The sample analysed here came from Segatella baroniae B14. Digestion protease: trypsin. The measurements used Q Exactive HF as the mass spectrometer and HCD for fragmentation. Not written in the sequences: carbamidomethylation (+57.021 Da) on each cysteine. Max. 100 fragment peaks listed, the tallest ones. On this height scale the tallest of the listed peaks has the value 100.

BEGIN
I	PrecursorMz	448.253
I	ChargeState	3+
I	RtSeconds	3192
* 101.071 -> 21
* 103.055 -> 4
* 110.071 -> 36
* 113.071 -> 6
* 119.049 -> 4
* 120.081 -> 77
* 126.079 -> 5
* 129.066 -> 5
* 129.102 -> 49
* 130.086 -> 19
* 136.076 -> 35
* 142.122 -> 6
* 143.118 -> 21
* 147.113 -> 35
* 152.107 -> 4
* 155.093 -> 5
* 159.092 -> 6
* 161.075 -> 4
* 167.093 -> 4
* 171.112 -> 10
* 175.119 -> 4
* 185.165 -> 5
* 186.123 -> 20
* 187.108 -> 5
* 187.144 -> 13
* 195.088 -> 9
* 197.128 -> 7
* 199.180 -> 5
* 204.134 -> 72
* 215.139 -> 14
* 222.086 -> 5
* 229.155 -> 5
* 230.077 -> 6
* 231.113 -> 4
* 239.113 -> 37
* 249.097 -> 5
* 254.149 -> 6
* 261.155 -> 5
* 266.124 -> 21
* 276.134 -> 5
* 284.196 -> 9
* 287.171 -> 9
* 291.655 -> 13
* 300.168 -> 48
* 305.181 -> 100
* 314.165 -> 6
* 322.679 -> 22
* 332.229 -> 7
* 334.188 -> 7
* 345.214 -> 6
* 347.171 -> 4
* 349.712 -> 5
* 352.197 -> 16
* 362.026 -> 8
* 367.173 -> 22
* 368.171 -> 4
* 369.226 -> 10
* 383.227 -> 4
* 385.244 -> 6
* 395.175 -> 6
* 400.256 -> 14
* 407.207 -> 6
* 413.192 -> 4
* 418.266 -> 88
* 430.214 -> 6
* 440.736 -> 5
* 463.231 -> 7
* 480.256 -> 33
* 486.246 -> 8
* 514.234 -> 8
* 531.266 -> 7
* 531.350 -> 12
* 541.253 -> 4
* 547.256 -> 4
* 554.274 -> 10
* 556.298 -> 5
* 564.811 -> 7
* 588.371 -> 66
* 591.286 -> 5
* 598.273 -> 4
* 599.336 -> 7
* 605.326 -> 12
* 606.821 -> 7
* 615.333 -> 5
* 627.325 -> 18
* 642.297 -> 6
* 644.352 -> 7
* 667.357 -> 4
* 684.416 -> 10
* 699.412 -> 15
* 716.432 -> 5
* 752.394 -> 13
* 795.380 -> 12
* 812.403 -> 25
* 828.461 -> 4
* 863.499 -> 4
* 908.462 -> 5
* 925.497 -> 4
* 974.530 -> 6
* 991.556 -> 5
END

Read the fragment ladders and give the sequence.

Precursor (3+) at m/z 448.253: neutral mass 1341.737 Da.

Starting from water plus a proton (19.018), the y series reads from the C-terminus:
y1 147.113: +128.095 = K
y2 204.134: +57.021 = G
y3 305.181: +101.047 = T
y4 418.266: +113.085 = L/I
y5 531.350: +113.084 = L/I
y6 588.371: +57.021 = G
y7 716.432: +128.061 = Q
y8 863.499: +147.067 = F
y9 991.556: +128.057 = Q
What remains between the final y ion and the whole peptide (MH+)? 351.19 = an unread stretch

The b ladder begins at 1.007 (a proton) and is read from the N-terminus:
b2 215.139: +214.132 = a gap (could be L/I + T, in either order)
b3 352.197: +137.058 = H
b4 480.256: +128.059 = Q
b5 627.325: +147.069 = F
b7 812.403: +185.078 = a gap (could be A + N, or G + Q, in either order)

Combined: [gap 214.132]HQFQGLLTGK. These steps give only the mass of each gap. I and L are not distinguished.

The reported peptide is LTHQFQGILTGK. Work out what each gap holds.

The gap of 214.132 is LT, calculated 214.132.
Calculated mass 1341.740 Da; observed 1341.737 Da.

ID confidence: confident
Ion assignments:
147.113  y1
204.134  y2
305.181  y3
418.266  y4
531.350  y5
588.371  y6
716.432  y7
863.499  y8
991.556  y9
564.811  y10^2
615.333  y11^2
215.139  b2
352.197  b3
480.256  b4
627.325  b5
314.165  b5^2
812.403  b7
129.102  y1-H2O
130.086  y1-NH3
186.123  y2-H2O
187.108  y2-NH3
287.171  y3-H2O
400.256  y4-H2O
349.712  y7-H2O^2
974.530  y9-NH3
556.298  y10-NH3^2
606.821  y11-NH3^2
197.128  b2-H2O
334.188  b3-H2O
463.231  b4-NH3
795.380  b7-NH3
908.462  b8-NH3
187.144  a2
143.118  internal GI-CO
171.112  internal GI
239.113  internal TH
266.124  internal HQ
276.134  internal QF
284.196  internal GIL
367.173  internal THQ
385.244  internal GILT
413.192  internal HQF
541.253  internal HQFQ
101.071  imm(Q)
110.071  imm(H)
120.081  imm(F)